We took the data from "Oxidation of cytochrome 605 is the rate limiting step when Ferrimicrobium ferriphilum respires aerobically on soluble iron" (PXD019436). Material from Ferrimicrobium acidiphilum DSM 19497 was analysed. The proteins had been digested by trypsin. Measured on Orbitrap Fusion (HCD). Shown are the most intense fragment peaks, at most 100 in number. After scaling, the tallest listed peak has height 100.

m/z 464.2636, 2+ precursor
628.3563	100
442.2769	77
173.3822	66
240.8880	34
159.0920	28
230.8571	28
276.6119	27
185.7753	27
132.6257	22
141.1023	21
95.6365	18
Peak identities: 159.0920 immonium W, 442.2769 y4, 628.3563 y5
Top candidate: LWWPVAR, 75%; or other, 25%
Measured neutral mass: 926.513 Da